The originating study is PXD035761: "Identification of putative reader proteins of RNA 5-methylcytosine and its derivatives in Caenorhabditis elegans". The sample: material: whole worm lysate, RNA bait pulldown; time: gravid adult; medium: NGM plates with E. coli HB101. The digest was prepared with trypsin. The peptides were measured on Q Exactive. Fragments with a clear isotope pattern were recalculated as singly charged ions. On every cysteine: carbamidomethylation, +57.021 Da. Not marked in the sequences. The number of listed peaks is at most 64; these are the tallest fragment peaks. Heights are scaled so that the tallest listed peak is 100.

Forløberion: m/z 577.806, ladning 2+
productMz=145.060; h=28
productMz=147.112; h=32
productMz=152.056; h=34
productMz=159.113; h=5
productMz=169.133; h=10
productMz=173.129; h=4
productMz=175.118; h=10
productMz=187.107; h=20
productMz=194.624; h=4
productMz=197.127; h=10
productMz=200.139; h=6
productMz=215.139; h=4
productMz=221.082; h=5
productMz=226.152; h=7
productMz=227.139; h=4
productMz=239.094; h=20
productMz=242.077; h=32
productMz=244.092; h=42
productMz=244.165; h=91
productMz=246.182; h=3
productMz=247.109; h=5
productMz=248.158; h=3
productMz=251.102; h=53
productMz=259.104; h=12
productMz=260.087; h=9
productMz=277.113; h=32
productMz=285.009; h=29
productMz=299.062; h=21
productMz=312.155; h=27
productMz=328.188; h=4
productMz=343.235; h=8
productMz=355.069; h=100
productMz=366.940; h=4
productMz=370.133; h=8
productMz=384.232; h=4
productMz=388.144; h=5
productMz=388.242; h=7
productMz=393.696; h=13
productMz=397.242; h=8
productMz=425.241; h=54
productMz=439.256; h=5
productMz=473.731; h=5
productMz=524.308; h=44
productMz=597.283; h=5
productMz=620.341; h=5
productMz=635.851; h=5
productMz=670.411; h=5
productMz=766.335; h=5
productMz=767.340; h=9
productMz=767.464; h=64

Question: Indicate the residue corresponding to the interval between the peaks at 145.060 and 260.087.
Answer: Difference 115.027, in line with aspartate (D) (residue mass 115.027).

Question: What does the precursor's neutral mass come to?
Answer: The value is 1153.597 Da, the product of (m/z − 1.00728) and 2.

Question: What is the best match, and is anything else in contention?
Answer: GSDQPVDLVPK 0.99

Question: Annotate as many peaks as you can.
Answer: 147.112 y(1), 244.165 y(2), 343.235 y(3), 670.411 y(6), 767.464 y(7), 384.232 y(7)++, 145.060 b(2), 260.087 b(3), 388.144 b(4), 226.152 y(2)-H2O, 227.139 y(2)-NH3, 439.256 y(8)-H2O++, 242.077 b(3)-H2O, 370.133 b(4)-H2O, 312.155 int. PVD, 328.188 int. VDL, 425.241 int. PVDL, 524.308 int. PVDLV